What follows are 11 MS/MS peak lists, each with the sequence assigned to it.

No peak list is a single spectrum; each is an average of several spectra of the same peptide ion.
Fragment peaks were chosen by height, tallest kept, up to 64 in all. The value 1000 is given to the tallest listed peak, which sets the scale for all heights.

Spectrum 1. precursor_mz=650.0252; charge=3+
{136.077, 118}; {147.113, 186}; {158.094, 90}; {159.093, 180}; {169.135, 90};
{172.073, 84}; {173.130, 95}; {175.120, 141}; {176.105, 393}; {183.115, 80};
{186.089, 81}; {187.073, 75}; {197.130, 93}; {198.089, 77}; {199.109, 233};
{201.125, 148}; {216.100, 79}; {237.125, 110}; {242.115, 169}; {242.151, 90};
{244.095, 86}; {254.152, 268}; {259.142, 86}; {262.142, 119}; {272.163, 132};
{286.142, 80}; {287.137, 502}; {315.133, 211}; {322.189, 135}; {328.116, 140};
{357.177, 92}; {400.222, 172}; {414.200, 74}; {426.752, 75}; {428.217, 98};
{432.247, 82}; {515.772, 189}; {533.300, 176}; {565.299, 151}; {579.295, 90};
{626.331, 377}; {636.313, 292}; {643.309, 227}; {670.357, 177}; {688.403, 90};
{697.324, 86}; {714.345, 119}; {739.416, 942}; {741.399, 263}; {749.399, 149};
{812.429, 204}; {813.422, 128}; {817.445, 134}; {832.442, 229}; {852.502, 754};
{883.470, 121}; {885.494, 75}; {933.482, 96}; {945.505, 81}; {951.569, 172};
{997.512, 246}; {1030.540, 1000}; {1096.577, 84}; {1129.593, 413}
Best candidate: GSIRPDIIVNAAAHTAVDK, probability 99%
Calculated monoisotopic mass: 1947.0538 Da | Cleavages seen: 12 of 18 | Residues whose order the peaks leave open: G1-D6, A16-V17
Labelled peaks: y1 at 147.113 | y2 at 262.142 | y4 at 432.247 | y5 at 533.300 | y6 at 670.357 | y7 at 741.399 | y8 at 812.429 | y9 at 883.470 | y10 at 997.512 | y11 at 1096.577 | b6 at 626.331 | b7 at 739.416 | b8 at 852.502 | b8^2+ at 426.752 | b9 at 951.569 | TAV-H2O internal at 254.152 | TAV internal at 272.163 | AVD internal at 286.142 | y8 13C at 813.422

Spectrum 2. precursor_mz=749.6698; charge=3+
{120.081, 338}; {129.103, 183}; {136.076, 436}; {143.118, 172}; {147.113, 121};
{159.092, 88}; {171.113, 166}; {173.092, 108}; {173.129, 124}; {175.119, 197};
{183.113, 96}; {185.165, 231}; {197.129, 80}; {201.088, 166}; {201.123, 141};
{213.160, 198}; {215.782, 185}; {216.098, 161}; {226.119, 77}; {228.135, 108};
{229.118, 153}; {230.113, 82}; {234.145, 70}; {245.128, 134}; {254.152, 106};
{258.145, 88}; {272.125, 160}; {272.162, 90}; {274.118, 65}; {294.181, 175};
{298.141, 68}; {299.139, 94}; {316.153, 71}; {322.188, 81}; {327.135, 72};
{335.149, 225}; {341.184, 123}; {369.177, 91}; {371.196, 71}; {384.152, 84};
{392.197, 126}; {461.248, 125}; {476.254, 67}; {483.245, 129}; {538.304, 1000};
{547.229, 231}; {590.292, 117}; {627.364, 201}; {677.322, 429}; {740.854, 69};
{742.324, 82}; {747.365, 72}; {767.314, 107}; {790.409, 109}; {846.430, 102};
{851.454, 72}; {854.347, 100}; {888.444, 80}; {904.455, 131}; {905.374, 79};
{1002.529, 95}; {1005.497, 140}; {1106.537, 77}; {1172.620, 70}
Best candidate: GLTSITAGYDFTDYSGDHGNR, probability 90%
Calculated monoisotopic mass: 2245.9876 Da | Cleavages seen: 5 of 20 | Residues whose order the peaks leave open: G1-L2, S4-Y14, S15-D17, H18-N20
Labelled peaks: y1 at 175.119 | y4 at 483.245 | y7 at 742.324 | b2 at 171.113 | b3 at 272.162 | b3-H2O at 254.152 | b4-H2O at 341.184 | b9-H2O at 846.430 | a2 at 143.118 | TAG internal at 230.113 | F immonium at 120.081 | Y immonium at 136.076

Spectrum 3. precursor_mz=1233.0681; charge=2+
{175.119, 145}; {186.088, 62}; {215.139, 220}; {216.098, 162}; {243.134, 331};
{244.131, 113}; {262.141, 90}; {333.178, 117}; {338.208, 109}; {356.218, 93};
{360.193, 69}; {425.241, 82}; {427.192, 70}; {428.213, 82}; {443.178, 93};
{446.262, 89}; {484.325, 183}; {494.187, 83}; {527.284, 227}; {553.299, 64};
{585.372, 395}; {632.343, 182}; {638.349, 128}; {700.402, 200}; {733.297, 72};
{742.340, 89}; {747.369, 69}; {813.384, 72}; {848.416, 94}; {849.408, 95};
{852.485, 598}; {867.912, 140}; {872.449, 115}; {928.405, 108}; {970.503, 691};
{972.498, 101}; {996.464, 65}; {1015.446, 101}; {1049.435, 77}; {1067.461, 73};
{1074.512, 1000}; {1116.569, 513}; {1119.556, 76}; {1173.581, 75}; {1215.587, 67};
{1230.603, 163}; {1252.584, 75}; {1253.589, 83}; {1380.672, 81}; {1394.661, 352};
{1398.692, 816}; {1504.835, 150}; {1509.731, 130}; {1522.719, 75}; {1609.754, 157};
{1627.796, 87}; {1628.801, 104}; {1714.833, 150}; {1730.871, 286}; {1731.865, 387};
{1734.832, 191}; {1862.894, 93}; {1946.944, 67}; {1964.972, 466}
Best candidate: GQEGMTFSTQPAGVPETDWLADK, probability 99%
Calculated monoisotopic mass: 2464.1217 Da | Cleavages seen: 13 of 22 | Residues whose order the peaks leave open: G1-Q2, E3-F7, T9-Q10, P11-A12, P15-E16, D22-K23
Labelled peaks: y2 at 262.141 | y3 at 333.178 | y4 at 446.262 | y5 at 632.343 | y6 at 747.369 | y7 at 848.416 | y9 at 1074.512 | y10 at 1173.581 | y11 at 1230.603 | y13 at 1398.692 | y15 at 1627.796 | y16 at 1714.833 | b2 at 186.088 | y2-H2O at 244.131 | y13-H2O at 1380.672 | y14-NH3 at 1509.731 | y16-NH3^2+ at 849.408 | b7-H2O at 733.297 | b10-H2O at 1049.435 | PETD internal at 443.178 | PETDWL internal at 742.340 | y15 13C at 1628.801

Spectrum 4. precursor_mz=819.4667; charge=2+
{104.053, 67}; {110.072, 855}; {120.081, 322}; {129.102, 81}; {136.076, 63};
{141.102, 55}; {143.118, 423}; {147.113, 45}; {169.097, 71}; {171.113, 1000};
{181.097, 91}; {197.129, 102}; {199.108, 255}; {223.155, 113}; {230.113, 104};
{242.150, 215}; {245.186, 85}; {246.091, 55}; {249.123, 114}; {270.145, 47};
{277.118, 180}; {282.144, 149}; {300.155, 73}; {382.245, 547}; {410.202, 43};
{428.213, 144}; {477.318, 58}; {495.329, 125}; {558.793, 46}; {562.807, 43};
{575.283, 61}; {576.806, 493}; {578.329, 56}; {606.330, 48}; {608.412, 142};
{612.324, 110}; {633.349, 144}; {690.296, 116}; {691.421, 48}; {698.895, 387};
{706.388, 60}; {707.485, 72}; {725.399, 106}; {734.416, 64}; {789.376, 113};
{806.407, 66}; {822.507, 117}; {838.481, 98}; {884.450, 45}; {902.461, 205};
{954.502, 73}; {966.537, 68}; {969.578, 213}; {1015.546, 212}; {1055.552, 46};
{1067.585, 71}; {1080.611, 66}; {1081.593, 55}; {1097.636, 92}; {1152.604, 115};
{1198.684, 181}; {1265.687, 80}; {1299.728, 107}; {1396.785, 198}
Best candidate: GLAPTTQFDVLIHIL, probability 99%
Calculated monoisotopic mass: 1636.9188 Da | Cleavages seen: 12 of 14 | Residues whose order the peaks leave open: G1-L2
Labelled peaks: y2 at 245.186 | y3 at 382.245 | y4 at 495.329 | y5 at 608.412 | y6 at 707.485 | y7 at 822.507 | y8 at 969.578 | y9 at 1097.636 | y10 at 1198.684 | y11 at 1299.728 | y12 at 1396.785 | y12^2+ at 698.895 | y13^2+ at 734.416 | b2 at 171.113 | b3 at 242.150 | y4-H2O at 477.318 | y9-NH3 at 1080.611 | a2 at 143.118 | AP-CO internal at 141.102 | AP internal at 169.097 | PT-H2O internal at 181.097 | PT internal at 199.108 | TQ internal at 230.113 | APT internal at 270.145 | PTT-H2O internal at 282.144 | PTT internal at 300.155 | PTTQ internal at 428.213 | PTTQF internal at 575.283 | H immonium at 110.072 | F immonium at 120.081

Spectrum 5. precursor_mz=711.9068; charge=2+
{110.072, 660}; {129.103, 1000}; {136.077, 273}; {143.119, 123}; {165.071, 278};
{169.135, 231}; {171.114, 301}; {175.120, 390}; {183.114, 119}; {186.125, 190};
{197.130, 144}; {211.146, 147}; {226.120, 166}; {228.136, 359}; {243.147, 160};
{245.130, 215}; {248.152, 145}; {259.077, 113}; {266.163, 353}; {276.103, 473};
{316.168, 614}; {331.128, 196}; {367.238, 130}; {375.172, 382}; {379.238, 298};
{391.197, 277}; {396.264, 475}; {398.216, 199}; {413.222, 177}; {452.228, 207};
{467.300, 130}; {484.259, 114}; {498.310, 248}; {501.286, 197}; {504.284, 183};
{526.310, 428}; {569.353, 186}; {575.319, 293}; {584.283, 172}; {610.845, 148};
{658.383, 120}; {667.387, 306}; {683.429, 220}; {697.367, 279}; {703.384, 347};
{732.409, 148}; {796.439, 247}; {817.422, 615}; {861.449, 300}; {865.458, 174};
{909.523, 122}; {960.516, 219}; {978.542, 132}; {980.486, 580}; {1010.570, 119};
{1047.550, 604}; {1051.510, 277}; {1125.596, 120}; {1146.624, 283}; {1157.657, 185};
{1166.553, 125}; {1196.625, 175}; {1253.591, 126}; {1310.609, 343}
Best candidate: HKAN[Deamidated]LTAQINKLA, probability 99%
Calculated monoisotopic mass: 1421.7991 Da | Cleavages seen: 7 of 12 | Residues whose order the peaks leave open: H1-K2, A3-N4, L5-T6, A7-Q8, N10-K11
Labelled peaks: y7^2+ at 379.238 | y11 at 1157.657 | b2 at 266.163 | b4 at 452.228 | b8 at 865.458 | b9 at 978.542 | b11^2+ at 610.845 | b12^2+ at 667.387 | b2-H2O at 248.152 | b12-H2O^2+ at 658.383 | H immonium at 110.072

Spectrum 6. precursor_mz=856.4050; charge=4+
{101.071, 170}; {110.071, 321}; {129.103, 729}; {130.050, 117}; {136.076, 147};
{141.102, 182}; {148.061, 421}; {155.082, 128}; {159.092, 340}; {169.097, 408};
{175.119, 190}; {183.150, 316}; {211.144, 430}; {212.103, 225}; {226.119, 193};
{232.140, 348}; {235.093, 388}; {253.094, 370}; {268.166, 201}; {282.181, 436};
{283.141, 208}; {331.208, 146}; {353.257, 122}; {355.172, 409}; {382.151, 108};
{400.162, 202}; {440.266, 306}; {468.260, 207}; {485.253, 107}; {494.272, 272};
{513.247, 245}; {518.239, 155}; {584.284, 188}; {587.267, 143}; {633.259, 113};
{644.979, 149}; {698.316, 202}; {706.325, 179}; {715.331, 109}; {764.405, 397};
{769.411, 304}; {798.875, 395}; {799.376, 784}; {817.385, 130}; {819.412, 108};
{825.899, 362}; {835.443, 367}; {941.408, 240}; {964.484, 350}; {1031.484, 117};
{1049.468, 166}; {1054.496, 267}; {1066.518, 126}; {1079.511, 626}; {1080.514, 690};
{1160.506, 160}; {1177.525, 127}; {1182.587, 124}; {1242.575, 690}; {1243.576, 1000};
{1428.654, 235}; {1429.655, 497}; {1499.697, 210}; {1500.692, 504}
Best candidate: HDFIANGGELKPQENPN[Deamidated]AQAIQDDLKDIDSE, probability 90% or HDFIANGGELKPQEN[Deamidated]PNAQAIQDDLKDIDSE, probability 10%
The site of the modification is ambiguous.
Calculated monoisotopic mass: 3421.5910 Da | Cleavages seen: 15 of 30 | Residues whose order the peaks leave open: H1-D2, N6-E9, P12-N15, P16-Q19, A20-I21, K26-D29
Labelled peaks (first sequence): y1 at 148.061 | y2 at 235.093 | y6 at 706.325 | y7 at 819.412 | y9 at 1049.468 | y10 at 1177.525 | b2 at 253.094 | b3 at 400.162 | b4 at 513.247 | b5 at 584.284 | b9 at 941.408 | b10 at 1054.496 | b11 at 1182.587 | b15^2+ at 825.899 | b19^2+ at 1031.484 | y1-H2O at 130.050 | y10-NH3 at 1160.506 | b3-H2O at 382.151 | b15-NH3^2+ at 817.385 | a4 at 485.253 | Q immonium at 101.071 | H immonium at 110.071

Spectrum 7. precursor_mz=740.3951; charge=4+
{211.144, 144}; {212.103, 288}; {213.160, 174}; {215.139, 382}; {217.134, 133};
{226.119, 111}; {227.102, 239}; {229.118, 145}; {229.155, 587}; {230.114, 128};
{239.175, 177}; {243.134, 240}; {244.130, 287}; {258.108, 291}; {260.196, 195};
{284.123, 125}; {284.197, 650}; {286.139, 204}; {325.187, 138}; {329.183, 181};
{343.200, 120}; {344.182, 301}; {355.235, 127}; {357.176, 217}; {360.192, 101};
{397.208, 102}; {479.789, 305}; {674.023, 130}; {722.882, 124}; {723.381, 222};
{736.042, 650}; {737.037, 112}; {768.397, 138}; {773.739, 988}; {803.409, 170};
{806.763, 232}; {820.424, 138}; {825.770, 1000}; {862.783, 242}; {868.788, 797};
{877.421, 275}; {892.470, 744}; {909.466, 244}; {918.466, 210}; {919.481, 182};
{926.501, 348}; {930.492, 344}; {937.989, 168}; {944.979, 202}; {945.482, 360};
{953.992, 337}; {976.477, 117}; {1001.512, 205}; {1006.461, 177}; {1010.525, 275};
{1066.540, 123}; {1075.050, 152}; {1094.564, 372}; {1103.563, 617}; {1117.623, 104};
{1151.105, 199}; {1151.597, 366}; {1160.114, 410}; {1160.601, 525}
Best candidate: GLLAEGVLGEIAYVESHFDRFRPQVR, probability 90%
Calculated monoisotopic mass: 2957.5512 Da | Cleavages seen: 12 of 25 | Residues whose order the peaks leave open: G1-L3, Y13-E15, S16-D19, R20-R26
Labelled peaks: y7^2+ at 479.789 | y11^2+ at 722.882 | y14^2+ at 918.466 | y15^2+ at 953.992 | y16^2+ at 1010.525 | y16^3+ at 674.023 | y17^2+ at 1075.050 | y18^2+ at 1103.563 | y18^3+ at 736.042 | y19^2+ at 1160.114 | y19^3+ at 773.739 | y20^3+ at 806.763 | y21^3+ at 825.770 | y22^3+ at 868.788 | y23^3+ at 892.470 | b3 at 284.197 | b4 at 355.235 | y14-H2O^2+ at 909.466 | y15-H2O^2+ at 944.979 | y15-NH3^2+ at 945.482 | y17-NH3^2+ at 1066.540 | y18-H2O^2+ at 1094.564 | y19-H2O^2+ at 1151.105 | y19-NH3^2+ at 1151.597 | VL internal at 213.160 | EI-CO internal at 215.139 | PQ internal at 226.119 | VE internal at 229.118 | EI internal at 243.134 | AEG internal at 258.108 | EGV internal at 286.139 | PQV internal at 325.187 | AEGV internal at 357.176 | y19^2+ 13C at 1160.601

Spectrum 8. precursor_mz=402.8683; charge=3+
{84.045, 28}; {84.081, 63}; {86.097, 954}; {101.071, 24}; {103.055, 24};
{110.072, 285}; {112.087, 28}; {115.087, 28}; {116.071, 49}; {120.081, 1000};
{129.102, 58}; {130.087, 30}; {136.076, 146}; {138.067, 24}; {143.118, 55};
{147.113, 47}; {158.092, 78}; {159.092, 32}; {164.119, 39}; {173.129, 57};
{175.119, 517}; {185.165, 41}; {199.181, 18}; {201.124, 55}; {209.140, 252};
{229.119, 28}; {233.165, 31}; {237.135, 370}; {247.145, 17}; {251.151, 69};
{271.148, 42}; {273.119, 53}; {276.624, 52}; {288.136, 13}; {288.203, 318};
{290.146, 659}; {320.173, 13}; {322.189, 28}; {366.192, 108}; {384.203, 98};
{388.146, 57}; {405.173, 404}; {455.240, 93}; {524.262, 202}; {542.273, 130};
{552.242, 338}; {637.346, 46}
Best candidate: HVFASLFN[Deamidated]DR, probability 99%
Calculated monoisotopic mass: 1205.5829 Da | Cleavages seen: 8 of 9 | Residues whose order the peaks leave open: H1-V2
Labelled peaks: y1 at 175.119 | y2 at 290.146 | y3 at 405.173 | y4 at 552.242 | y4^2+ at 276.624 | b2 at 237.135 | b3 at 384.203 | b4 at 455.240 | b5 at 542.273 | y1-NH3 at 158.092 | y2-NH3 at 273.119 | y3-NH3 at 388.146 | b3-H2O at 366.192 | b5-H2O at 524.262 | b6-H2O at 637.346 | a2 at 209.140 | SL-CO internal at 173.129 | SL internal at 201.124 | VF internal at 247.145 | L/I immonium at 86.097 | H immonium at 110.072 | R-NH3 immonium at 112.087 | F immonium at 120.081

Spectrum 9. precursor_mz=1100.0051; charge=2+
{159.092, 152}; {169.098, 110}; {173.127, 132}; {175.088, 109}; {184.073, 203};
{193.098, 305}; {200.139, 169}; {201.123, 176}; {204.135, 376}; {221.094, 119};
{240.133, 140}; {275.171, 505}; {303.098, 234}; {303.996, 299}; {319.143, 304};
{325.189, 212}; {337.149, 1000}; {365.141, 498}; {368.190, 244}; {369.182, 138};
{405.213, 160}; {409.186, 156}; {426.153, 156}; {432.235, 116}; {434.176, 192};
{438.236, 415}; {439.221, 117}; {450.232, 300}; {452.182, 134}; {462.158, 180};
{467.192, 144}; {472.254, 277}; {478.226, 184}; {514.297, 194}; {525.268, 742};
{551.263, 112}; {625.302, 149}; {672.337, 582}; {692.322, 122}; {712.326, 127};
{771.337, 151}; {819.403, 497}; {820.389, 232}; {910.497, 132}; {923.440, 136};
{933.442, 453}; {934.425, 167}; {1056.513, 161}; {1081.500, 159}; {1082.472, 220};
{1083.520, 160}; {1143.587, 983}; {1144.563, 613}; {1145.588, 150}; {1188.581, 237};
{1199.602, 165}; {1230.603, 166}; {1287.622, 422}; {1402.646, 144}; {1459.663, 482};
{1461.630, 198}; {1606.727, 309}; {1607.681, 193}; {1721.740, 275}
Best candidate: GSGYIDFGDGSPLNFFSYAGK, probability 99%
Calculated monoisotopic mass: 2197.9956 Da | Cleavages seen: 15 of 20 | Residues whose order the peaks leave open: G1-Y4, P12-L13, G20-K21
Labelled peaks: y2 at 204.135 | y3 at 275.171 | y4 at 438.236 | y5 at 525.268 | y6 at 672.337 | y7 at 819.403 | y8 at 933.442 | y10 at 1143.587 | y11 at 1230.603 | y12 at 1287.622 | y13 at 1402.646 | y14 at 1459.663 | y15 at 1606.727 | y16 at 1721.740 | b4 at 365.141 | b5 at 478.226 | b3-H2O at 184.073 | a4 at 337.149 | a5 at 450.232 | GY-CO internal at 193.098 | GY internal at 221.094 | PLN internal at 325.189 | NFF internal at 409.186 | PLNF internal at 472.254

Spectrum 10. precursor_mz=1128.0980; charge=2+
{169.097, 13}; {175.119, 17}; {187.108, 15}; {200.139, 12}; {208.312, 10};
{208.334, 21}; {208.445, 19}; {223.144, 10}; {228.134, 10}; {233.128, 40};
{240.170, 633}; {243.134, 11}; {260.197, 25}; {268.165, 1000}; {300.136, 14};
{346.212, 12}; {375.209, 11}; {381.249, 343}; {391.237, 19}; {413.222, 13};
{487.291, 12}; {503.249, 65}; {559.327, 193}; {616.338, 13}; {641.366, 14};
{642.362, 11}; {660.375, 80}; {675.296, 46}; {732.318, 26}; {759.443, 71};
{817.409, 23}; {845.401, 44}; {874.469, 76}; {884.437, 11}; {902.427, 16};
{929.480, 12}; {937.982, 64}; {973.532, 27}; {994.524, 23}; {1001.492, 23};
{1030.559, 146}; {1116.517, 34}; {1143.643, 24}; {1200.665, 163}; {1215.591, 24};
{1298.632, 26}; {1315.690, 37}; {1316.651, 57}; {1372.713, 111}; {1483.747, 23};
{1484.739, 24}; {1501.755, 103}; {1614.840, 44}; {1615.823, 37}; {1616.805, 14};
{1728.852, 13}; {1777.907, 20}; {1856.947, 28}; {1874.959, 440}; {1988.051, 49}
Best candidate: GLPLM[Oxidation]LLTISLGC[Carbamidomethyl]NAAVQPDR, probability 90%
Calculated monoisotopic mass: 2254.1814 Da | Cleavages seen: 5 of 20 | Residues whose order the peaks leave open: G1-P3, M5-L6, T8-D20
Labelled peaks: y1 at 175.119 | y14 at 1501.755 | y15 at 1614.840 | y17 at 1874.959 | y17^2+ at 937.982 | y18 at 1988.051 | y18^2+ at 994.524 | b3 at 268.165 | b4 at 381.249 | b6 at 641.366 | y14-H2O at 1483.747 | y14-NH3 at 1484.739 | y17-H2O at 1856.947 | y17-NH3^2+ at 929.480 | a3 at 240.170 | VQ-CO internal at 200.139 | VQ internal at 228.134 | LM[Oxidation]LL internal at 487.291 | b6 13C at 642.362 | y15 13C at 1615.823 | y15 13C2 at 1616.805

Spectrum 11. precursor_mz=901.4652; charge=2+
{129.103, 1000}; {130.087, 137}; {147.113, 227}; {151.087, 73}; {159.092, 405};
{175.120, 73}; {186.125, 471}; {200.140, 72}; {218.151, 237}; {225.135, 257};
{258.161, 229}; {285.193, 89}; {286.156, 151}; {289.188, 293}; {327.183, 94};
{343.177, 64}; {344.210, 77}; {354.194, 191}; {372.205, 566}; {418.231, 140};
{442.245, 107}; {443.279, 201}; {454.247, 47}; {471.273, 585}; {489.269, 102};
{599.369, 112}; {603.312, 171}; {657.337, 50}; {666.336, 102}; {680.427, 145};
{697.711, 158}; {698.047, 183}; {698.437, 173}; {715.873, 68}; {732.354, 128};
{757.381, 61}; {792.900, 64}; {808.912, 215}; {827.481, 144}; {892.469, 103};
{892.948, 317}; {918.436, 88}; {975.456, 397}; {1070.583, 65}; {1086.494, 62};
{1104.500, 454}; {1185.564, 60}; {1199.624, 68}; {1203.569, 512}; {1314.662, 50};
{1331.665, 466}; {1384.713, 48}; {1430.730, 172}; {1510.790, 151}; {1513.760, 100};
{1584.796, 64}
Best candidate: GKWVKVEGWENAEAAK, probability 99%
Calculated monoisotopic mass: 1800.9159 Da | Cleavages seen: 14 of 15 | Residues whose order the peaks leave open: G1-K2
Labelled peaks: y1 at 147.113 | y2 at 218.151 | y3 at 289.188 | y4 at 418.231 | y5 at 489.269 | y6 at 603.312 | y7 at 732.354 | y8 at 918.436 | y9 at 975.456 | y10 at 1104.500 | y11 at 1203.569 | y12 at 1331.665 | y12^2+ at 666.336 | y13 at 1430.730 | y13^2+ at 715.873 | y14^2+ at 808.912 | b2 at 186.125 | b3 at 372.205 | b4 at 471.273 | b5 at 599.369 | b6 at 698.437 | b7 at 827.481 | b9 at 1070.583 | b10 at 1199.624 | b11^2+ at 657.337 | b12 at 1384.713 | b13 at 1513.760 | b13^2+ at 757.381 | b14 at 1584.796 | b14^2+ at 792.900 | y1-H2O at 129.103 | y1-NH3 at 130.087 | y2-H2O at 200.140 | y10-H2O at 1086.494 | y11-H2O at 1185.564 | b3-H2O at 354.194 | b4-NH3 at 454.247 | b6-H2O at 680.427 | a3 at 344.210 | a4 at 443.279 | parent-H2O^2+ at 892.469 | parent-NH3^2+ at 892.948 | WV-CO internal at 258.161 | WV internal at 286.156 | W immonium at 159.092

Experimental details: Sampled organism(s): Escherichia coli. Precursors were fragmented using HCD.